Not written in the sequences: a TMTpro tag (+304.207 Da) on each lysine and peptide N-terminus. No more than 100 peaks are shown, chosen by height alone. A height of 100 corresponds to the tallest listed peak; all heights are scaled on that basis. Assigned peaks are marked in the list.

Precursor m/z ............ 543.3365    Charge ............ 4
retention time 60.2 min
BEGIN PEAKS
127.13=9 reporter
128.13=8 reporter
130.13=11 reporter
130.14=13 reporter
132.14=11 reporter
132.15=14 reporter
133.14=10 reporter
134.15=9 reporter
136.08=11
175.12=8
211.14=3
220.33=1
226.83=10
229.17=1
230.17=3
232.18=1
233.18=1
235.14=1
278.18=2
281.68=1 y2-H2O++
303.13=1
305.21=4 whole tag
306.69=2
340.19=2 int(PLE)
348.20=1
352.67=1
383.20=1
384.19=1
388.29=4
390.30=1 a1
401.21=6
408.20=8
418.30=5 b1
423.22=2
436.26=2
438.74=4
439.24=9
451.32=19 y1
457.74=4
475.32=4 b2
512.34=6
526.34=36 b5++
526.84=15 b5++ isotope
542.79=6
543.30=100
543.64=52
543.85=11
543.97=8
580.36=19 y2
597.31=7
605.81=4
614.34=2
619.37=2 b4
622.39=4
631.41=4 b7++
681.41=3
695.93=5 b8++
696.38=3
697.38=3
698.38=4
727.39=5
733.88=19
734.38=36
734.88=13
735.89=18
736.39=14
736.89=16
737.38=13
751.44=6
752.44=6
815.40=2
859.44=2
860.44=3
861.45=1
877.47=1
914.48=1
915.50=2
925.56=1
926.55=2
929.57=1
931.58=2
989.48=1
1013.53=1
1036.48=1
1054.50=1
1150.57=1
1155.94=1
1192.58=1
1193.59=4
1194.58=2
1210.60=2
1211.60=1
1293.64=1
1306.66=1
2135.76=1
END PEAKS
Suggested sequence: IGGSKPLETVEK
Est. probability: 0.98
Mods: only the fixed ones; Precursor error: -1.0 ppm; Matched intensity: 29%; Bond coverage: 8 of 11; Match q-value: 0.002; Organism: Bdellovibrio bacteriovorus; Observed mass: 2169.317 Da; Order not shown by the fragments: G3-S4, P6-L7, T9-V10

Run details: Sample: Bdellovibrio bacteriovorus HD100. Recorded for this sample: strain: HD100 and K-12 MG1655; material: cell pellet; genotype: wild type; medium: Ca/HEPES buffer. Cleavage enzyme: trypsin. MS instrument: Orbitrap Fusion Lumos.